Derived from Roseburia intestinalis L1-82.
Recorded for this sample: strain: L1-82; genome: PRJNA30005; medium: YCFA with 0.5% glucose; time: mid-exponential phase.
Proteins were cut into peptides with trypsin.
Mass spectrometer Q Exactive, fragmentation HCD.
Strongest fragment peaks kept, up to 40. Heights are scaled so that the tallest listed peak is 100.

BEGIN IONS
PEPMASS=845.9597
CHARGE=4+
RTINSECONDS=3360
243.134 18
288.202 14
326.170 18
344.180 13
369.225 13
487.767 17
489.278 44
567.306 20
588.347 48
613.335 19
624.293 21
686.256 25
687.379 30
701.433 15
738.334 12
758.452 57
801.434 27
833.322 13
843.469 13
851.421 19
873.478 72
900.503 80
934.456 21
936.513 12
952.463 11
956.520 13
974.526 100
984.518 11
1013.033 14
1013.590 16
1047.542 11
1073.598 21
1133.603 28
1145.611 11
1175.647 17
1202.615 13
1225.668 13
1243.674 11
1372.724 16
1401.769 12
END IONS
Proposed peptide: LTDKTELVIETLGGMQHLNLTVTDGLVSNIR (high)
PTMs: none
Molecular formula: C146H250N40O49S
Precursor mass error: +2.2 ppm
From protein: Diaminopimelate epimerase (dapF, C7GD72)
Explained peaks:
m/z 288.20: y2
m/z 489.28: y4
m/z 588.35: y5
m/z 701.43: y6
m/z 758.45: y7
m/z 873.48: y8
m/z 974.53: y9
m/z 487.77: y9 2+
m/z 1073.60: y10
m/z 1401.77: y13
m/z 984.52: y18 2+
m/z 1013.03: y19 2+
m/z 801.43: b7
m/z 900.50: b8
m/z 1013.59: b9
m/z 1243.67: b11
m/z 1047.54: b19 2+
m/z 956.52: y9-H2O
m/z 1225.67: b11-H2O
m/z 613.34: b11-H2O 2+
m/z 1145.61: b21-H2O 2+
m/z 243.13: internal-EL
m/z 326.17: internal-TEL-H2O
m/z 344.18: internal-TEL